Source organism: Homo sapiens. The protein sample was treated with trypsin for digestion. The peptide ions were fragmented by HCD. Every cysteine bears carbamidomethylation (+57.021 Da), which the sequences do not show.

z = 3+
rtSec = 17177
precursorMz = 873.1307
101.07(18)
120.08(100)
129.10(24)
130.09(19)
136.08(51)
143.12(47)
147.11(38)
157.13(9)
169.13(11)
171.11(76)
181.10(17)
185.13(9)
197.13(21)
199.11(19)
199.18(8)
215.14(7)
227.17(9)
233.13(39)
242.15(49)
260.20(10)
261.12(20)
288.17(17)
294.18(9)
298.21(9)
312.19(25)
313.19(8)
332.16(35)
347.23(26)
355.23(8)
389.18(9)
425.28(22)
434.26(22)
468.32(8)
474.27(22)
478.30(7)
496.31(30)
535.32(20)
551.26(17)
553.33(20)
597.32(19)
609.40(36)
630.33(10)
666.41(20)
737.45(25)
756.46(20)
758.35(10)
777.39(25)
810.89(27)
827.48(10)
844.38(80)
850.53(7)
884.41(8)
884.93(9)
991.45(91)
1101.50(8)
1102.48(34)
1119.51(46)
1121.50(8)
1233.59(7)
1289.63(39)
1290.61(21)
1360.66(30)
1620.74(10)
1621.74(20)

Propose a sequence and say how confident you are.
* GLAPTLIAIFPYAGLQFSCYSSLK (99%)

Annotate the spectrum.
101.07 is immonium Q | 120.08 is immonium F | 129.10 is y1-H2O | 130.09 is y1-NH3 | 136.08 is immonium Y | 143.12 is a2 | 147.11 is y1 | 157.13 is internal-LA-CO | 171.11 is b2 | 181.10 is internal-PT-H2O | 185.13 is internal-LA | 197.13 is internal-TL-H2O | 199.11 is internal-PT | 199.18 is internal-LI-CO | 215.14 is internal-TL | 227.17 is internal-LI | 233.13 is internal-PY-CO | 242.15 is b3 | 260.20 is y2 | 261.12 is internal-PY | 294.18 is internal-PTL-H2O | 298.21 is internal-LIA | 312.19 is internal-PTL | 332.16 is internal-PYA | 347.23 is y3 | 389.18 is internal-PYAG | 425.28 is internal-PTLI | 434.26 is y4 | 496.31 is internal-PTLIA | 535.32 is b6-H2O | 551.26 is y9-H2O(2+) | 553.33 is b6 | 597.32 is y5 | 609.40 is internal-PTLIAI | 630.33 is internal-PYAGLQ | 666.41 is b7 | 737.45 is b8 | 810.89 is y14(2+) | 844.38 is y7 | 850.53 is b9 | 991.45 is y8 | 1101.50 is y9-H2O | 1102.48 is y9-NH3 | 1119.51 is y9 | 1289.63 is y11 | 1360.66 is y12

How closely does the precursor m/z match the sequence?
The computed m/z is 873.1293; the error is therefore +1.6 ppm.